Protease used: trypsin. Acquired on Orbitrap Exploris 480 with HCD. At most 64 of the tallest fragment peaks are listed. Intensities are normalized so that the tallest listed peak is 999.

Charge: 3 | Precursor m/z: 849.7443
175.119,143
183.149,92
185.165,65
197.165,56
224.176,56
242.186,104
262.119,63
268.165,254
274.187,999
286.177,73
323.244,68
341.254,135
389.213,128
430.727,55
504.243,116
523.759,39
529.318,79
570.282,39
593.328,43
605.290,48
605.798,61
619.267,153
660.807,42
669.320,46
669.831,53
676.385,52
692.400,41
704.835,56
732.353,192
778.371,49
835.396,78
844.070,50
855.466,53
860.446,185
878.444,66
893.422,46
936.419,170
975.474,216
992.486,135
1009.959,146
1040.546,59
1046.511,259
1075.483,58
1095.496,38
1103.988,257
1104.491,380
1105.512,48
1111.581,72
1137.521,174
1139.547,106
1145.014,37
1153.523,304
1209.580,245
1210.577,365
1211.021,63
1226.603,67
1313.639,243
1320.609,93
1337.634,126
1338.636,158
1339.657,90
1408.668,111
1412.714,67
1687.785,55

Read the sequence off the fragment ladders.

Neutral mass 2546.211 Da (precursor m/z 849.7443, 3+).

y series, C-terminal residue first, counted from water plus a proton (19.018):
y1 175.119: +156.101 = R
y2 274.187: +99.068 = V
y3 389.213: +115.026 = D
y4 504.243: +115.030 = D
y5 619.267: +115.024 = D
y6 732.353: +113.086 = L/I
y7 860.446: +128.093 = K
y8 975.474: +115.028 = D
y9 1046.511: +71.037 = A
y10 1209.580: +163.069 = Y
y11 1337.634: +128.054 = Q
y12 1408.668: +71.034 = A
What remains between the final y ion and the whole peptide (MH+)? 1138.55 = a gap of unknown composition

b series, read from the N-terminus, beginning at a proton (1.007):
b2 242.186: +241.179 = a gap that may be K + L/I (this step gives no order)
b3 341.254: +99.068 = V
b5 529.318: +188.064 = a gap that may be G + M, or S + T (this step gives no order)
b6 676.385: +147.067 = F
b8 878.444: +202.059 = a gap that may be A + M, or C + V, or D + S (this step gives no order)
b9 992.486: +114.042 = N
b10 1139.547: +147.061 = F
b ion 1687.785: +548.238 = a gap of unknown composition

Reading, N- to C-terminus: <241.179>V<188.064>F<202.059>NFAQYADKLDDDVR (unresolved stretches are given as masses). L = Leu or Ile.

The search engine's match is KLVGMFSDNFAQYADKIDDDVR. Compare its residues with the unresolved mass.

The gap of 241.179 is KL, calculated 241.179.
The gap of 188.064 is GM, calculated 188.062.
The gap of 202.059 is SD, calculated 202.059.
Total: 2546.211 Da calculated, 2546.211 Da from the precursor.

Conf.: 0.99
Annotated peaks:
ion	m/z
y(1)	175.119
b(2)-H2O	224.176
b(2)	242.186
internal NF	262.119
y(2)	274.187
b(3)-H2O	323.244
b(3)	341.254
y(3)	389.213
y(7)²⁺	430.727
y(4)	504.243
y(9)²⁺	523.759
b(5)	529.318
b(10)²⁺	570.282
y(10)²⁺	605.290
b(11)²⁺	605.798
y(5)	619.267
y(11)-NH3²⁺	660.807
y(11)²⁺	669.320
b(12)²⁺	669.831
b(6)	676.385
y(12)²⁺	704.835
y(6)	732.353
y(13)²⁺	778.371
y(14)²⁺	835.396
parent-NH3³⁺	844.070
y(7)	860.446
b(8)	878.444
y(16)²⁺	936.419
y(8)	975.474
b(9)	992.486
y(17)²⁺	1009.959
y(9)	1046.511
y(18)²⁺	1075.483
y(19)²⁺	1103.988
y(19)²⁺ M+1	1104.491
b(20)²⁺	1137.521
b(10)	1139.547
y(20)-NH3²⁺	1145.014
y(20)²⁺	1153.523
y(10)	1209.580
y(10) M+1	1210.577
y(11)-NH3	1320.609
y(11)	1337.634
y(11) M+1	1338.636
y(12)	1408.668
b(15)	1687.785